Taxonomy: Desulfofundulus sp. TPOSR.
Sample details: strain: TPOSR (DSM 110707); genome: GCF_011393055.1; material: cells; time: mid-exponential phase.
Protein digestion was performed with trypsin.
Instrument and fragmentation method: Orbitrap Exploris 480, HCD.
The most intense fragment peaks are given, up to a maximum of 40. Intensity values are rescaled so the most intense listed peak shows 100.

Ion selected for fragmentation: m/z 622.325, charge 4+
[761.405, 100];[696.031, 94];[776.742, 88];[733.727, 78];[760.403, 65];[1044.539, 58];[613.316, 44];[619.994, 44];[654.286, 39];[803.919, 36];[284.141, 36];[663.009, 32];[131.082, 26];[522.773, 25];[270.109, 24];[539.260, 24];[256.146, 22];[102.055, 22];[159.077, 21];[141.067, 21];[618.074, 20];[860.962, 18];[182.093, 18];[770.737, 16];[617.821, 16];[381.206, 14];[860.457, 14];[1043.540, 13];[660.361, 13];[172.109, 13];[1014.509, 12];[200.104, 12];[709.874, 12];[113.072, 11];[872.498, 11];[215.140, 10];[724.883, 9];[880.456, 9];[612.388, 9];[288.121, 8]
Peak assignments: 102.055 is Imm-E, 131.082 is a2, 141.067 is b2-H2O, 159.077 is b2, 270.109 is b3-H2O, 288.121 is b3, 539.260 is y4, 617.821 is parent-H2O⁴⁺, 618.074 is parent-NH3⁴⁺, 619.994 is y16³⁺, 654.286 is y5, 660.361 is b12-H2O²⁺, 663.009 is y17³⁺, 696.031 is y18³⁺, 709.874 is y12²⁺, 733.727 is y19³⁺, 776.742 is y20³⁺, 803.919 is b15²⁺, 860.457 is b16²⁺, 860.962 is b16²⁺ M+1, 880.456 is y7, 1043.540 is y18²⁺
Match: GTELVEPGRELRPGDIIDYNSR
Probability: 0.90
Alternative assignments: none in contention
Elemental formula: C106H172N32O37
Explained intensity: 58%
Cleavages seen: 10 of 21
Source protein: Molybdopterin molybdenumtransferase (GFC01_00415, A0A6N7ILB3)
Protein positions: 191-212
Precursor neutral mass: 2485.271 Da
Specificity: one end was not made by the enzyme
Stretches of unproven order: G1-T2, P7-E10, L11-D15, Y19-R22